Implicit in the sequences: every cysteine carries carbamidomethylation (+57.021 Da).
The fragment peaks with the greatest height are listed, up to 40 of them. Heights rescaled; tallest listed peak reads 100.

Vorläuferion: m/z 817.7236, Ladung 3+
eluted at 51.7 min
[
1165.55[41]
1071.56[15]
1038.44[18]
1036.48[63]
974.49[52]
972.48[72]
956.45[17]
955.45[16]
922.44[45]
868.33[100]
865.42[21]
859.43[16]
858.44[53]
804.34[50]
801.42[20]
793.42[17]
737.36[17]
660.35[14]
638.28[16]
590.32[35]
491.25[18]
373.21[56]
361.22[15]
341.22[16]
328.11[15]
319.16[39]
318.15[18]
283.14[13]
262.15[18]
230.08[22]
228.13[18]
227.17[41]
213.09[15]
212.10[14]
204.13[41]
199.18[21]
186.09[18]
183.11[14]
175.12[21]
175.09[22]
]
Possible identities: {"ILNPNASFDNTEVNGGAM[Oxidation]TQVSR": "99%"}
Mods: oxidation on M18
Matched intensity: 47%
Neutral mass: 2450.149 Da
Stretches of unproven order: P4-D9, N10-V13, G16-A17, T19-Q20
What each peak is:
972.48 → b9
1036.48 → y10
858.44 → y9-CH4SO
922.44 → y9
227.17 → b2
590.32 → y5
865.42 → y8
175.12 → y1
199.18 → a2
801.42 → y8-CH4SO
262.15 → y2
186.09 → internal GGA
956.45 → b9-NH3 iso1
737.36 → y6
955.45 → b9-NH3
341.22 → b3
1071.56 → y11-CH4SO
361.22 → y3
283.14 → internal PNA

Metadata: The protease used was trypsin. Instrument of acquisition: Q Exactive.